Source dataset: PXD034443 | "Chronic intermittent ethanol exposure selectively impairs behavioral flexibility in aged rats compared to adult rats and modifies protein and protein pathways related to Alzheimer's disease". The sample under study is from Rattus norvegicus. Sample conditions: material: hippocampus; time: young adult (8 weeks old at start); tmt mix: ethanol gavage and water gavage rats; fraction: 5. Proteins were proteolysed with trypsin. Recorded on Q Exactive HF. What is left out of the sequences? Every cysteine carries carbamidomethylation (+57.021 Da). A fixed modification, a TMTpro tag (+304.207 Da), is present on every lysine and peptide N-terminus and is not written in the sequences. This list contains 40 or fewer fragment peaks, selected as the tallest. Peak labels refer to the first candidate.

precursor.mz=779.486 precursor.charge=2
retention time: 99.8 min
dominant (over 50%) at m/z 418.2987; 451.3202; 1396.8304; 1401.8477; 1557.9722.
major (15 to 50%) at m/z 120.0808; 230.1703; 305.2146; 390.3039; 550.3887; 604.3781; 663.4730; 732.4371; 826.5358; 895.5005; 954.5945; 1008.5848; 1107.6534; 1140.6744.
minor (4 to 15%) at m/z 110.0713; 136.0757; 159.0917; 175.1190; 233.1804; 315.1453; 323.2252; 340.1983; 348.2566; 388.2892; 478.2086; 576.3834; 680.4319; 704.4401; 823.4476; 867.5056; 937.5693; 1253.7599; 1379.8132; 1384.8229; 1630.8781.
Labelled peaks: 451.3202 (y1), 550.3887 (y2), 663.4730 (y3), 826.5358 (y4), 954.5945 (y5), 1140.6744 (y6), 418.2987 (b1), 604.3781 (b2), 732.4371 (b3), 895.5005 (b4), 1008.5848 (b5), 1107.6534 (b6), 937.5693 (y5-NH3), 390.3039 (a1), 576.3834 (a2), 704.4401 (a3), 867.5056 (a4), 1557.9722 (precursor), 315.1453 (WQ internal), 478.2086 (WQY internal), 136.0757 (immonium Y), 159.0917 (immonium W), 305.2146 (tag ion)
Candidates, best first: {"LWQYLVK": "99%"}
Mods: only the fixed ones; Share of listed intensity explained: 69%; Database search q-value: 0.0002; Protein match: DmX-like protein 1 (Dmxl1, A0A8I5ZU67); Location: 2631-2637; Neutral mass: 1556.957 Da; Residues the ladder does not order: none